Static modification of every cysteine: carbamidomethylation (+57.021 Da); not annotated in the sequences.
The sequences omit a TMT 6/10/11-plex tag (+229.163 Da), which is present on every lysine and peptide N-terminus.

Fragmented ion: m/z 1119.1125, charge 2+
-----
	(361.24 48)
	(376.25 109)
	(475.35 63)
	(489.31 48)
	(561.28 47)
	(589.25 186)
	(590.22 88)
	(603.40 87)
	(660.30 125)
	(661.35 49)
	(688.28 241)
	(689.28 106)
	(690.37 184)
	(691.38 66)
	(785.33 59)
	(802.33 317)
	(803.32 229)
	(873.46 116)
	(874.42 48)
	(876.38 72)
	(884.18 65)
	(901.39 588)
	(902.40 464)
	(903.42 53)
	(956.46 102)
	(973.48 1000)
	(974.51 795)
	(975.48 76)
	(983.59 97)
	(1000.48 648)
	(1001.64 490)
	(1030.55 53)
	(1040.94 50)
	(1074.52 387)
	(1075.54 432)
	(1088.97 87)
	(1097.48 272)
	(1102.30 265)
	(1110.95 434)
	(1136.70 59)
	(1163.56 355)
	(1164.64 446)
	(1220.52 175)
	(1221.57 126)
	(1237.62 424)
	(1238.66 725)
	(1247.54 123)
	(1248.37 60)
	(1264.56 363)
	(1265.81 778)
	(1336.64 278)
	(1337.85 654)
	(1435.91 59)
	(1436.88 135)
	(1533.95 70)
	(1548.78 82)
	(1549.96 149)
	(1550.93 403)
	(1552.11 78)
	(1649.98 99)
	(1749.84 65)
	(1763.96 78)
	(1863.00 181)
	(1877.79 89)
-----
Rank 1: MNNVNVVYTPWSNLK
P(correct): 0.99
Alternative assignments: n/a
Mods: only the fixed ones
Theoretical neutral mass: 2236.2080 Da
Precursor error: +1.1 ppm
Cleavages seen: 14 of 14
Source protein: Coiled-coil domain-containing protein 25 (Ccdc25, Q78PG9)
Location: 85-99
Precursor neutral mass: 2236.210 Da
Fragment matches:
-----
	(361.24 48) = b1
	(376.25 109) = y1
	(475.35 63) = b2
	(489.31 48) = y2
	(561.28 47) = a3
	(589.25 186) = b3
	(590.22 88) = b3 M+1
	(603.40 87) = y3
	(660.30 125) = a4
	(661.35 49) = ?
	(688.28 241) = b4
	(689.28 106) = b4 M+1
	(690.37 184) = y4
	(691.38 66) = y4 M+1
	(785.33 59) = b5-17
	(802.33 317) = b5
	(803.32 229) = ?
	(873.46 116) = ?
	(874.42 48) = ?
	(876.38 72) = y5
	(884.18 65) = ?
	(901.39 588) = b6
	(902.40 464) = ?
	(903.42 53) = ?
	(956.46 102) = y6-17
	(973.48 1000) = y6
	(974.51 795) = y6 M+1
	(975.48 76) = ?
	(983.59 97) = b7-17
	(1000.48 648) = b7
	(1001.64 490) = b7 M+1
	(1030.55 53) = ?
	(1040.94 50) = ?
	(1074.52 387) = y7
	(1075.54 432) = ?
	(1088.97 87) = ?
	(1097.48 272) = ?
	(1102.30 265) = ?
	(1110.95 434) = p-17^2
	(1136.70 59) = ?
	(1163.56 355) = b8
	(1164.64 446) = ?
	(1220.52 175) = y8-17
	(1221.57 126) = y8-17 M+1
	(1237.62 424) = y8
	(1238.66 725) = ?
	(1247.54 123) = b9-17
	(1248.37 60) = b9-17 M+1
	(1264.56 363) = b9
	(1265.81 778) = ?
	(1336.64 278) = y9
	(1337.85 654) = ?
	(1435.91 59) = y10
	(1436.88 135) = ?
	(1533.95 70) = ?
	(1548.78 82) = ?
	(1549.96 149) = y11
	(1550.93 403) = ?
	(1552.11 78) = ?
	(1649.98 99) = ?
	(1749.84 65) = ?
	(1763.96 78) = ?
	(1863.00 181) = ?
	(1877.79 89) = ?
-----

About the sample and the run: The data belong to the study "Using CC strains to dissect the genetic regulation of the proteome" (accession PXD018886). This sample is of Mus musculus origin. Digestion: trypsin. MS/MS on Orbitrap Fusion Lumos, fragmentation by CID. Fragment tolerance: 0.5 m/z.